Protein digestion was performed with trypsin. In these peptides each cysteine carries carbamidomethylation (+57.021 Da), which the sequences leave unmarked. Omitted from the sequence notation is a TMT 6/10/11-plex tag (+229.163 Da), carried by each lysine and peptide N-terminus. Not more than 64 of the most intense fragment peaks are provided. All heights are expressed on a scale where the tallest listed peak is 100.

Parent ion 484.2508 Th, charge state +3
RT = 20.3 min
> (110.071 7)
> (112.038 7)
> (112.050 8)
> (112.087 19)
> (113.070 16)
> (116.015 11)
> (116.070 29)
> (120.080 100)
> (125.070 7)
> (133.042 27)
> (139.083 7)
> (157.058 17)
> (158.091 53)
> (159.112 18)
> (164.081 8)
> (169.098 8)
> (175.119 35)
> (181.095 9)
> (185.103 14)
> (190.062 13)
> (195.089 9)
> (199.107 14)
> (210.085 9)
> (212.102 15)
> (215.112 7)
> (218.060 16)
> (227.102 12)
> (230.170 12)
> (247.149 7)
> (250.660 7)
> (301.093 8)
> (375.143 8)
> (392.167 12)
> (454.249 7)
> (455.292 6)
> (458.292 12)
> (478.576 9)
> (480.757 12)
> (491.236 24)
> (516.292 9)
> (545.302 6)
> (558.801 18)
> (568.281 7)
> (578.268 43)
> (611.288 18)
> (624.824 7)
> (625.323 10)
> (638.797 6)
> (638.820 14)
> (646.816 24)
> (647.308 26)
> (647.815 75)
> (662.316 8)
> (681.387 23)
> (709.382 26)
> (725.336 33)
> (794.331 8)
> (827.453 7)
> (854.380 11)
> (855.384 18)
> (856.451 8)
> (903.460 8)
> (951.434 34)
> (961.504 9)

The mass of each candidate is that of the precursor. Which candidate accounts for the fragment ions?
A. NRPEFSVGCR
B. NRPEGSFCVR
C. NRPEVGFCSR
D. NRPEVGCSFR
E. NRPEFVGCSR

A
Matched fragment ions of the b and y series: 11 for A, 6 for B, 6 for C, 6 for D and 7 for E.

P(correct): 99%
Labelled peaks:
  175.119 y1
  392.167 y3
  491.236 y4
  578.268 y5
  725.336 y6
  854.380 y7
  951.434 y8
  250.660 b2^2
  480.757 b6^2
  558.801 b8^2
  638.820 b9^2
  158.091 y1-NH3
  375.143 y3-NH3
  709.382 b4-NH3
  856.451 b5-NH3
  478.576 precursor-NH3^3
  190.062 int. GC-CO
  199.107 int. PE-CO
  218.060 int. GC
  227.102 int. PE
  112.087 imm(R-NH3)
  120.080 imm(F)
  133.042 imm(C(cam))
  230.170 tag ion